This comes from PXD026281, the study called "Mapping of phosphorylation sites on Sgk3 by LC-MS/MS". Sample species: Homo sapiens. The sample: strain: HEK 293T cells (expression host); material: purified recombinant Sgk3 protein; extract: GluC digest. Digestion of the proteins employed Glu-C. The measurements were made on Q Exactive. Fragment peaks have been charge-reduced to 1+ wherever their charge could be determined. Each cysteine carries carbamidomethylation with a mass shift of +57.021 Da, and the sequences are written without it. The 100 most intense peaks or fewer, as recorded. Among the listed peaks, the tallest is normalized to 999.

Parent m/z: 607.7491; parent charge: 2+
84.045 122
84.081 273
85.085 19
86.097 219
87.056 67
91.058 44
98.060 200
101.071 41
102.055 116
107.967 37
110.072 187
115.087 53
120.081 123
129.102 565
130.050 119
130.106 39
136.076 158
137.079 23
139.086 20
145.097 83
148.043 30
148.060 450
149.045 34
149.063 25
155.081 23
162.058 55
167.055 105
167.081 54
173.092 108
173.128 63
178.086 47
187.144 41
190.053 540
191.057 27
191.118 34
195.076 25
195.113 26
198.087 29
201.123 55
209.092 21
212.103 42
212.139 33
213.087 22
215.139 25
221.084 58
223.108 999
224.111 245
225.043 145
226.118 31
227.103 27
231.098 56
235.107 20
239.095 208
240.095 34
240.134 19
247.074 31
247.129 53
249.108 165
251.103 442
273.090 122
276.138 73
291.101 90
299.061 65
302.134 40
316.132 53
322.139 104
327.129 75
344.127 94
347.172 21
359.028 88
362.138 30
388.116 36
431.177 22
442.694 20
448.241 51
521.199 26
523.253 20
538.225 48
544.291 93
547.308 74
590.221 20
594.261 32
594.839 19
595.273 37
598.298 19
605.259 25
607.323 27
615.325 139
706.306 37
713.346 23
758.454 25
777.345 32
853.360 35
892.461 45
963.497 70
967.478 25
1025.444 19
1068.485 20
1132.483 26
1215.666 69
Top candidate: [+42.0106]-M[+15.9949]TAEEM[+15.9949]KATE
P(correct): 99%
Molecular formula: C47H79N11O22S2 | Precursor error: -0.5 ppm | Share of listed intensity explained: 29% | Backbone bonds with an ion: 7 of 9 | Protein match: Peptidyl-prolyl cis-trans isomerase FKBP4 (FKBP4, Q02790) | Neutral mass: 1213.484 Da | Order not fixed by the main ion series: K7-A8
Ions assigned: 84.045 imm. E-18, 84.081 imm. K-17, 85.085 imm. K-17 iso1, 102.055 imm. E, 130.050 y1-18, 148.060 y1, 149.063 y1 iso1, 162.058 a1, 190.053 b1, 191.057 b1 iso1, 227.103 b2-64, 231.098 y2-18, 249.108 y2, 273.090 b2-18, 291.101 b2, 302.134 y3-18, 344.127 b3-18, 347.172 int(M[+15.9949]KA), 362.138 b3, 431.177 int(TAEE), 448.241 y4, 595.273 y5, 706.306 y6-18, 853.360 y7, 1025.444 y9